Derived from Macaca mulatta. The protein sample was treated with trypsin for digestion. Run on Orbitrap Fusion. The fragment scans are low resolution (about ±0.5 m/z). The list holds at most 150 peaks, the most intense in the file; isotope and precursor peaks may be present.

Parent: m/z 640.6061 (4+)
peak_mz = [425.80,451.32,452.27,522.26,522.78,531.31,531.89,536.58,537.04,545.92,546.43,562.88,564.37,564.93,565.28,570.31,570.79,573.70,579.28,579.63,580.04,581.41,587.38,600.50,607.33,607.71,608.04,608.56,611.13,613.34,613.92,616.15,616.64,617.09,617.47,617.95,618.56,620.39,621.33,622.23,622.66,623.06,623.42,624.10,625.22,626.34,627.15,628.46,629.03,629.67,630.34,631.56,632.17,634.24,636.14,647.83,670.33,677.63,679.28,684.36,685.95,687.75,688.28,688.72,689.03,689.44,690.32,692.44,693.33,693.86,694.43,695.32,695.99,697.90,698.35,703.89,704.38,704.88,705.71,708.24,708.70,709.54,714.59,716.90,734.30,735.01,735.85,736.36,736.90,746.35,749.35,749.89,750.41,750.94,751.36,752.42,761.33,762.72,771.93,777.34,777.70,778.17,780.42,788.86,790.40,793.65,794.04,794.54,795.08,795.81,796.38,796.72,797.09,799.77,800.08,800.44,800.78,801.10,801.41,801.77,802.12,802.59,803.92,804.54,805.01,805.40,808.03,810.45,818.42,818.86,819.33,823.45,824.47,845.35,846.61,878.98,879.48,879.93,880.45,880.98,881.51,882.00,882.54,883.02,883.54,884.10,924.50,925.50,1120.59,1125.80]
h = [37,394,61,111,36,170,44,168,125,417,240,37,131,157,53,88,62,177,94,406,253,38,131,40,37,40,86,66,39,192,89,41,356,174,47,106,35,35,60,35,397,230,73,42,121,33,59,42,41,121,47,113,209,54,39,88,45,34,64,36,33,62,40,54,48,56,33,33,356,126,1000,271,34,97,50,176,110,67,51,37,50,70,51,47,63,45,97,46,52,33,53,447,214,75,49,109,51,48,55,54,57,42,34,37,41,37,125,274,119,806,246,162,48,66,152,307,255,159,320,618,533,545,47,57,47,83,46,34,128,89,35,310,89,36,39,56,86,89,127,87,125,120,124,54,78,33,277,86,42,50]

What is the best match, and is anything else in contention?
[TMTpro]-LK[TMTpro]C[Carbamidomethyl]NTC[Carbamidomethyl]IHTEGWK[TMTpro]
Probability correct: 0.99

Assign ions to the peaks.
451.32 (y1), 694.43 (y3), 823.45 (y4), 924.50 (y5), 531.31 (y6++), 613.34 (b5++), 693.33 (b6++), 749.89 (b7++), 818.42 (b8++), 805.40 (y4-H2O), 452.27 (y1 isotope), 695.32 (y3 isotope), 824.47 (y4 isotope), 925.50 (y5 isotope)

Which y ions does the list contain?
y1, y3, y4, y5 and y6.

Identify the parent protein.
Prostate and testis expressed 4 (PATE4, G7NCX6), residues 23 to 35.

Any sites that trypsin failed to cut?
The peptide has 1, after K2.

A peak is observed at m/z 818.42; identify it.
Identity of m/z 818.42: b8++ - the first 8 residues (LKCNTCIH), charge 2+.